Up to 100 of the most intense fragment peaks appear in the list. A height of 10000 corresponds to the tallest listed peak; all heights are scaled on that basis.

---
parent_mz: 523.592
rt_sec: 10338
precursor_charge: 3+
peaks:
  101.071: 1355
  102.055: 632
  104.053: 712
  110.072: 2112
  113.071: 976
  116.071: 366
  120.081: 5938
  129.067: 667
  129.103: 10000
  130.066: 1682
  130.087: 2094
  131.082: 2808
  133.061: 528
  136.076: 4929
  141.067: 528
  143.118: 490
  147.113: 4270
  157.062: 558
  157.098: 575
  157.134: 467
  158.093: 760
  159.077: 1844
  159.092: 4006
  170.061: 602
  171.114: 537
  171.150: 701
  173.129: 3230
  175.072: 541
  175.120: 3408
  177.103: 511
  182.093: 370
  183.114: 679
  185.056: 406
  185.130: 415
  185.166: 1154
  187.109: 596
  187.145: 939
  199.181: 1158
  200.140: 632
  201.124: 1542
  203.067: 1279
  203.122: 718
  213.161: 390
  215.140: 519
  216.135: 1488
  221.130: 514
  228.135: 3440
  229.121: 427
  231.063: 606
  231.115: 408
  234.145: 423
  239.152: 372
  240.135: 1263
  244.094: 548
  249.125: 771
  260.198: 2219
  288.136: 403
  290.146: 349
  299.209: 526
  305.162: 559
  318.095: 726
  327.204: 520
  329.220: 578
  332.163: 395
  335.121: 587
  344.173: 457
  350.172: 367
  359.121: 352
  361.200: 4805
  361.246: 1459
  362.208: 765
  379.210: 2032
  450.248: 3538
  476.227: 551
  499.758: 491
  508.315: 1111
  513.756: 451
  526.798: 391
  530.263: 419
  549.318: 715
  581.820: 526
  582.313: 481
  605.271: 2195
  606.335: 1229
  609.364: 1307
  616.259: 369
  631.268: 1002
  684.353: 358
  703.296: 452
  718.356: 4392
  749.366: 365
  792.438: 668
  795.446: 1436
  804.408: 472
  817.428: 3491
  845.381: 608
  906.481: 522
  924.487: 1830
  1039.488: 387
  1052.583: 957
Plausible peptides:
1. ASDDQKEWTFTLK (confidence 99%)
Mods: none; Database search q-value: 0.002; Measured neutral mass: 1567.754 Da
What each peak is: 101.071 Q immonium; 102.055 E immonium; 120.081 F immonium; 129.103 y1-18; 130.087 y1-17; 131.082 a2; 141.067 b2-18; 147.113 y1; 159.077 b2; 159.092 W immonium; 260.198 y2; 318.095 int SDD; 332.163 int TFT-18; 350.172 int TFT; 359.121 int DDQ; 361.246 y3; 362.208 int FTL; 508.315 y4; 526.798 y8(2+); 581.820 y9-18(2+); 582.313 y9-17(2+); 609.364 y5; 749.366 y12(2+); 795.446 y6; 906.481 y7-18; 924.487 y7; 1052.583 y8

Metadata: Recorded for this sample: organism: human gut metagenome; material: feces; clinical group: healthy. Peptides were generated by digestion with trypsin. Spectra from orbitrap, fragmentation method HCD.